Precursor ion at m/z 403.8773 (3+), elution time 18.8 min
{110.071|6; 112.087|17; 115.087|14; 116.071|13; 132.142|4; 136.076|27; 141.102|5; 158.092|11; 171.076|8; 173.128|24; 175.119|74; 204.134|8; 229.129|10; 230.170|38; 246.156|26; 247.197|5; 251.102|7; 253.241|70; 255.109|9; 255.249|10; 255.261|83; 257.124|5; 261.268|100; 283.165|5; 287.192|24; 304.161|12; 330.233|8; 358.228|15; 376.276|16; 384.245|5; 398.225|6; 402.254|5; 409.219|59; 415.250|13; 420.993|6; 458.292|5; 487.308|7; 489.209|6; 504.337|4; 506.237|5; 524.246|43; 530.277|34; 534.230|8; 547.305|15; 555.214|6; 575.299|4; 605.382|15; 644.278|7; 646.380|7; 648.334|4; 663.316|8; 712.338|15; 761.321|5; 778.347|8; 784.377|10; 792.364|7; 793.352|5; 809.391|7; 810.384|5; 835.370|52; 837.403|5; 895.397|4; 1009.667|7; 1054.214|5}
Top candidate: [+229.1629]-QGDRDYAR
Reliability: very strong
PTMs: a TMT 6/10/11-plex tag on the N-terminus
Molecular formula: C47[13C]4H81N16[15N]O17
Calculated monoisotopic mass: 1208.6101 Da
Matched intensity: 44%
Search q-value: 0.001
Neutral mass: 1208.610 Da
Stretches of unproven order: none
Annotated peaks:
{110.071|6 (none); 112.087|17 (Imm-R-17); 115.087|14 (none); 116.071|13 (none); 132.142|4 (none); 136.076|27 (Imm-Y); 141.102|5 (none); 158.092|11 (y1-17); 171.076|8 (none); 173.128|24 (none); 175.119|74 (y1); 204.134|8 (none); 229.129|10 (y2-17); 230.170|38 (cleaved tag); 246.156|26 (y2); 247.197|5 (none); 251.102|7 (none); 253.241|70 (none); 255.109|9 (none); 255.249|10 (none); 255.261|83 (none); 257.124|5 (none); 261.268|100 (none); 283.165|5 (none); 287.192|24 (none); 304.161|12 (none); 330.233|8 (a1); 358.228|15 (b1); 376.276|16 (none); 384.245|5 (none); 398.225|6 (b2-17); 402.254|5 (none); 409.219|59 (y3); 415.250|13 (b2); 420.993|6 (none); 458.292|5 (none); 487.308|7 (none); 489.209|6 (none); 504.337|4 (none); 506.237|5 (y4-18); 524.246|43 (y4); 530.277|34 (b3); 534.230|8 (none); 547.305|15 (none); 555.214|6 (none); 575.299|4 (none); 605.382|15 (none); 644.278|7 (none); 646.380|7 (none); 648.334|4 (none); 663.316|8 (y5-17); 712.338|15 (none); 761.321|5 (none); 778.347|8 (y6-17); 784.377|10 (b5-17); 792.364|7 (none); 793.352|5 (none); 809.391|7 (none); 810.384|5 (none); 835.370|52 (y7-17); 837.403|5 (none); 895.397|4 (none); 1009.667|7 (none); 1054.214|5 (none)}

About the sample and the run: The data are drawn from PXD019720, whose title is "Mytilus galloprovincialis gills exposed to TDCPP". The biological source of the sample is Mytilus galloprovincialis. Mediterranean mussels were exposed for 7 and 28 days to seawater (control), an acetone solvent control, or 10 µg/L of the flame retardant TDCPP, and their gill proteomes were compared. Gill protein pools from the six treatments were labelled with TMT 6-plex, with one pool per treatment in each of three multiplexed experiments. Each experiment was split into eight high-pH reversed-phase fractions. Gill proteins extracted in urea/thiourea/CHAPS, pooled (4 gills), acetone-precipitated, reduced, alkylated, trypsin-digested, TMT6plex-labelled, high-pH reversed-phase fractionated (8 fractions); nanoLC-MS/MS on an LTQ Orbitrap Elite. Digestion was done with trypsin. The data come from LTQ Orbitrap Elite.